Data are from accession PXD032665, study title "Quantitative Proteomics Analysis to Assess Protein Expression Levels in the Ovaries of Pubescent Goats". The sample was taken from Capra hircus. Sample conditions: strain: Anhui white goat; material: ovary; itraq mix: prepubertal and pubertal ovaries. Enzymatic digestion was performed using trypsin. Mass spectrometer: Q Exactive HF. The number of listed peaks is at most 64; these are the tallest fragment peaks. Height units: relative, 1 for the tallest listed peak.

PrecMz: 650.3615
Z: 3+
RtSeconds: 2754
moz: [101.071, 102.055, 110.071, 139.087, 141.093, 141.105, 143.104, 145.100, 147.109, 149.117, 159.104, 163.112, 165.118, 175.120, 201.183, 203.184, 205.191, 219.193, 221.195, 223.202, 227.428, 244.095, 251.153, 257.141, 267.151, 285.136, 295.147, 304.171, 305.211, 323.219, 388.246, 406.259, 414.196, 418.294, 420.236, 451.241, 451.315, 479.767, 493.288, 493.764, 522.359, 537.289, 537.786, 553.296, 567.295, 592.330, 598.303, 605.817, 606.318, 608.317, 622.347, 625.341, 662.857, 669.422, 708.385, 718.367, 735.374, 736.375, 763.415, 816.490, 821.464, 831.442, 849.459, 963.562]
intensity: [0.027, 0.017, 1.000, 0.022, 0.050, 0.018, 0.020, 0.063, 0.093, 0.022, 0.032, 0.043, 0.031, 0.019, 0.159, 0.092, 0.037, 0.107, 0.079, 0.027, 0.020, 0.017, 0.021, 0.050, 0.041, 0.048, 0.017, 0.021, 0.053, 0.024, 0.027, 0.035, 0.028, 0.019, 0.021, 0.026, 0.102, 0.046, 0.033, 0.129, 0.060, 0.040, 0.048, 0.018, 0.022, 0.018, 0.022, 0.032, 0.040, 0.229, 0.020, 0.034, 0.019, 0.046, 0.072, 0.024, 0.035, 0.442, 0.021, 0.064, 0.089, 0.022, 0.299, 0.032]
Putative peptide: [+304.2054]-TSDQIHFFFAK[+304.2054] (confidence 99%)
Mass error: -2.1 ppm | Intensity explained: 65% | Bonds covered: 10 of 10 | Precursor neutral mass: 1948.063 Da
Interpreted peaks:
ion	m/z
immonium H	110.071
b4	736.375
b5	849.459
b3	608.317
b6(2+)	493.764
y1	451.315
a5	821.464
a4	708.385
y4	816.490
y2	522.359
intact tag	305.211
int HF-CO	257.141
int HF	285.136
y3	669.422
b1	406.259
b2	493.288
y5	963.562
immonium Q	101.071
b4-H2O	718.367
b5-H2O	831.442
b7(2+)	567.295
y10-H2O(2+)	763.415